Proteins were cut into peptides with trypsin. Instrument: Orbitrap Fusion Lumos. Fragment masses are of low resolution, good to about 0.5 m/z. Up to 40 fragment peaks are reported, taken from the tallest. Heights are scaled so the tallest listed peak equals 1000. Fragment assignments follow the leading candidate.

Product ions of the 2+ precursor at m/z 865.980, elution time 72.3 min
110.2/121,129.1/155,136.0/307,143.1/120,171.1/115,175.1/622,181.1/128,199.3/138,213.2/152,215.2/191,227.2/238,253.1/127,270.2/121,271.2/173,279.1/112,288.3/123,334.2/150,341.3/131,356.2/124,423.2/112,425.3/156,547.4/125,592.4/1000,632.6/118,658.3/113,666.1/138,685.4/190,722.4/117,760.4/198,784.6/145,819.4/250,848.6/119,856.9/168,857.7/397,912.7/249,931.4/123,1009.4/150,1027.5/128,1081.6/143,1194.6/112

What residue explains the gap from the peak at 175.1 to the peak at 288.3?
The peaks are 113.2 apart, matching leucine or isoleucine (L/I) with residue mass 113.1.

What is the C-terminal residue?
Arginine, i.e. R.

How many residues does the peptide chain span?
Peptide length = 15 residues.

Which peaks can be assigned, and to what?
175.1 -> y1; 288.3 -> y2; 685.4 -> y6; 784.6 -> y7; 912.7 -> y8; 1027.5 -> y9; 592.4 -> y10++; 171.1 -> b2; 334.2 -> b3; 819.4 -> b7; 666.1 -> b12++; 722.4 -> b13++; 270.2 -> y2-H2O; 271.2 -> y2-NH3; 143.1 -> a2; 856.9 -> prec-H2O++; 136.0 -> imm Y

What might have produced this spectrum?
{"GLYVDRDQVGNILIR": "very high, 99%"}

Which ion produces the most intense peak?
Identity of m/z 592.4: y10++ - the last 10 residues (RDQVGNILIR), charge 2+.

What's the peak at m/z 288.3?
The peak at m/z 288.3 comes from y2, that is, the last 2 residues (IR), charge 1+.